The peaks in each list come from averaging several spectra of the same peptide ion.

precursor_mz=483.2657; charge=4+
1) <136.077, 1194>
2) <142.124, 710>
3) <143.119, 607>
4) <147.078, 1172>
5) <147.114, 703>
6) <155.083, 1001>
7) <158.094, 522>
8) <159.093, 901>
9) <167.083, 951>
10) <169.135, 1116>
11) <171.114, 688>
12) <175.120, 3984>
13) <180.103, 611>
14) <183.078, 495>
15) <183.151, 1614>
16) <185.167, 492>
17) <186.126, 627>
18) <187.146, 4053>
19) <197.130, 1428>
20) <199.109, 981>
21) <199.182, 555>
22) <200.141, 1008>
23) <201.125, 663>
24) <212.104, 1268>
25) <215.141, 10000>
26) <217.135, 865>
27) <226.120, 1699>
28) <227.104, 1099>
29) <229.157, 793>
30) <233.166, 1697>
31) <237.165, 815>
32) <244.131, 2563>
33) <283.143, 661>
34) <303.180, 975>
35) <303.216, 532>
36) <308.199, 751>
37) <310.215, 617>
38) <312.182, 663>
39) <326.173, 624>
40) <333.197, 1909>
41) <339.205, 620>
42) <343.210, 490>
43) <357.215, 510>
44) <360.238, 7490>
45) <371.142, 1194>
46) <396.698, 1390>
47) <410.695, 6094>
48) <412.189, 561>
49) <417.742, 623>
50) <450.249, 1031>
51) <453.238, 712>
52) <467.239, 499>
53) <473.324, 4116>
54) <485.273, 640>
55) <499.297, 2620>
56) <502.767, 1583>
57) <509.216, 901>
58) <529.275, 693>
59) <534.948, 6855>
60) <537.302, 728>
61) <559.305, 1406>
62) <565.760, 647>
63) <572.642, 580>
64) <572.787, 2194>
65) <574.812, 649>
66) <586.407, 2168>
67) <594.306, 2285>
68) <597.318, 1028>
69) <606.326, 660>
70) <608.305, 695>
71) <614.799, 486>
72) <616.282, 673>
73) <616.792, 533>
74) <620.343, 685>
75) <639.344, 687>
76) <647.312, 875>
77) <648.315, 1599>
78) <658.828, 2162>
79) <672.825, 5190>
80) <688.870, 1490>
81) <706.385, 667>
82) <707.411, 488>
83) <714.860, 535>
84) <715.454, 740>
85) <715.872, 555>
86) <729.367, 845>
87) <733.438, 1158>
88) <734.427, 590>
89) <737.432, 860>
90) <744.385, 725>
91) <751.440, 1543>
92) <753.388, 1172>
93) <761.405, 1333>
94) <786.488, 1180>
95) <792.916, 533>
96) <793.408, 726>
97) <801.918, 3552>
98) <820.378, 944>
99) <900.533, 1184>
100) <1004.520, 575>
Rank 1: LTIPEVELPNAELLGKR, carrying a potassium ion in place of a proton (+37.956 Da) at an undetermined site
P(correct): 0.99
Protein: ATP-dependent RNA helicase DeaD (deaD, P0A9P6) | Protein positions: 366-382 | Taxon: Escherichia coli
Marked peaks: 143.12 LG-CO internal, 158.09 y(1)-NH3, 171.11 LG internal, 175.12 y(1), 186.13 GK internal, 187.15 a(2), 197.13 b(2)-H2O, 199.11 PE-CO internal, 212.10 PN internal, 215.14 b(2), 227.10 PE internal, 237.17 y(4)++, 283.14 PNA internal, 303.22 y(2), 310.22 b(3)-H2O, 326.17 PEV internal, 333.20 y(9)+++, 343.21 y(3)-NH3, 360.24 y(3), 412.19 PNAE internal, 473.32 y(4), 499.30 y(9)++, 534.95 y(14)+++, 572.64 y(15)+++, 586.41 y(5), 606.33 y(16)+++, 639.34 y(11)++, 688.87 y(12)++, 715.45 y(6), 744.39 y(13)-H2O++, 753.39 y(13)++, 786.49 y(7), 792.92 y(14)-H2O++, 793.41 y(14)-NH3++, 801.92 y(14)++, 820.38 b(7), 900.53 y(8)

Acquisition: Sample: Escherichia coli. Fragmentation was done with HCD.